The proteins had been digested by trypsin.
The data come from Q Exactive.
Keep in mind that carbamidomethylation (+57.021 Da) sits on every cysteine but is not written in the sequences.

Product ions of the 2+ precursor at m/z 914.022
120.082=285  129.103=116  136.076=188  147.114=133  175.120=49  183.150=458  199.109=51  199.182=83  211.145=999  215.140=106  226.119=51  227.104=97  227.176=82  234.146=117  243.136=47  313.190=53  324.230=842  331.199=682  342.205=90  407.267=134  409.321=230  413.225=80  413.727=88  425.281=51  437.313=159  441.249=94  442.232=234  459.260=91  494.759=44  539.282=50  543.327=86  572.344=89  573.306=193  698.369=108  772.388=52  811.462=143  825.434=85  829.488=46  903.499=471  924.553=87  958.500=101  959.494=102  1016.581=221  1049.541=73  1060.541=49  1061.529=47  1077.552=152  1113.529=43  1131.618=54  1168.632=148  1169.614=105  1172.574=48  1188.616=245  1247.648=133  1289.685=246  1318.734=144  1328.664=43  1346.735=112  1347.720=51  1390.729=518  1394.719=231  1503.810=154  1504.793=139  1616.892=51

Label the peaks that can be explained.
147.114 is y1, 234.146 is y2, 331.199 is y3, 459.260 is y4, 572.344 is y5, 903.499 is y8, 1016.581 is y9, 1131.618 is y10, 1188.616 is y11, 1289.685 is y12, 1390.729 is y13, 1503.810 is y14, 1616.892 is y15, 211.145 is b2, 324.230 is b3, 437.313 is b4, 811.462 is b8, 924.553 is b9, 129.103 is y1-H2O, 313.190 is y3-H2O, 441.249 is y4-H2O, 442.232 is y4-NH3, 183.150 is a2, 409.321 is a4, 199.182 is internal LI-CO, 215.140 is internal IT, 226.119 is internal QP, 227.176 is internal LI, 425.281 is internal PLIT, 573.306 is internal PSFLQ, 120.082 is imm F

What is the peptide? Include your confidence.
LPLITTGDLPSFLQPSK
Reliability: 99%
Could also be: none

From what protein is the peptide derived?
UDP-glycosyltransferase 75C1 (UGT75C1, Q0WW21), residues 173 to 189 (shared; other genes: 4).

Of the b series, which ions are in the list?
b2, b3, b4, b8 and b9.

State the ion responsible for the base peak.
m/z 211.145 corresponds to b2, i.e. the first 2 residues (LP), charge 1+.

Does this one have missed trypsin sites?
Zero.